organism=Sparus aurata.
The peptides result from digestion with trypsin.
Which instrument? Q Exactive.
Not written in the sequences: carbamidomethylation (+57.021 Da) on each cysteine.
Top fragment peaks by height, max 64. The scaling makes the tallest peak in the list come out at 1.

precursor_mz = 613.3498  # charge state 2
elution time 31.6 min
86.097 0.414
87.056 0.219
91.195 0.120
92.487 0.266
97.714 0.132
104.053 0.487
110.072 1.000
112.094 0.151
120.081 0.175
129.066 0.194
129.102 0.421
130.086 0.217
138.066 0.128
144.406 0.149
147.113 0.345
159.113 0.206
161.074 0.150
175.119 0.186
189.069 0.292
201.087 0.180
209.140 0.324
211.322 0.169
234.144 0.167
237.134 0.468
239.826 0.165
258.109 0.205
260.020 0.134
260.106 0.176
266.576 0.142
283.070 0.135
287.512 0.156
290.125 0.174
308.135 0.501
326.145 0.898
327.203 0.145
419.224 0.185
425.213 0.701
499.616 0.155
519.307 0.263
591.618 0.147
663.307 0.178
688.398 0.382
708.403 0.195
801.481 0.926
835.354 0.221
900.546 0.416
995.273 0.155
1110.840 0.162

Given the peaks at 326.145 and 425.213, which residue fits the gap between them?
The difference is 99.068, which corresponds to valine (V), residue mass 99.068.

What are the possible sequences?
TSHVIGLVNASK
ID confidence: 99%

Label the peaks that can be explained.
immonium L/I 86.10, immonium N 87.06, immonium H 110.07, y1-H2O 129.10, y1-NH3 130.09, y1 147.11, int. HV-CO 209.14, y2 234.14, int. HV 237.13, b3-H2O 308.14, b3 326.15, int. LVN 327.20, y4 419.22, b4 425.21, y10++ 519.31, y7 688.40, b7 708.40, y8 801.48, y9 900.55

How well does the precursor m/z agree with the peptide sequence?
The m/z should be 613.3486 in theory, so the error is +2.0 ppm.